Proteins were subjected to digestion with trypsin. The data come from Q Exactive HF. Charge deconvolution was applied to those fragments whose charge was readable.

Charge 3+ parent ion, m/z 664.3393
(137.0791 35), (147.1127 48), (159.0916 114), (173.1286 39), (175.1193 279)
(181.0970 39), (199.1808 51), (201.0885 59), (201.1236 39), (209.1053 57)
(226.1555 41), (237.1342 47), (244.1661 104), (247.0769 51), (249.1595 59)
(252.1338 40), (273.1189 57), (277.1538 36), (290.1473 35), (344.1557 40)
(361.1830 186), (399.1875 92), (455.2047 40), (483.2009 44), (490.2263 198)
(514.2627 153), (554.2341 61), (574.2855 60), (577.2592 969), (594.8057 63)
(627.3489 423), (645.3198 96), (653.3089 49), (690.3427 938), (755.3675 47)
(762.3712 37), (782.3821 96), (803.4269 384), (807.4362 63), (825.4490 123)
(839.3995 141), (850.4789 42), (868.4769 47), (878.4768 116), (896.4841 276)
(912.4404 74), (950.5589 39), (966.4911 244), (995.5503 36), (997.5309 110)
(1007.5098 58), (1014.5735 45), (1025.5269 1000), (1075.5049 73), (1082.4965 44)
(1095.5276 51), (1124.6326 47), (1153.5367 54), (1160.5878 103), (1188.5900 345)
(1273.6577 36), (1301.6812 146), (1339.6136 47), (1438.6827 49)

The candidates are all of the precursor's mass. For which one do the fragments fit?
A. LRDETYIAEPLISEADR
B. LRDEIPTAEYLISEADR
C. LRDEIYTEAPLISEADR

Final answer: B, LRDEIPTAEYLISEADR.

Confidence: 0.99
Assigned peaks: 173.1286 int. IS-CO; 175.1193 y1; 181.0970 y3 2+; 201.0885 int. AE; 201.1236 int. IS; 249.1595 int. YL-CO; 273.1189 y2-NH3; 277.1538 int. YL; 290.1473 y2; 344.1557 y3-NH3; 361.1830 y3; 399.1875 int. PTAE; 490.2263 y4; 514.2627 b4; 577.2592 y5; 594.8057 b10 2+; 627.3489 b5; 690.3427 y6; 803.4269 y7; 807.4362 b7-H2O; 825.4490 b7; 878.4768 b8-H2O; 896.4841 b8; 966.4911 y8; 997.5309 a9; 1007.5098 b9-H2O; 1025.5269 b9; 1095.5276 y9; 1188.5900 b10; 1301.6812 b11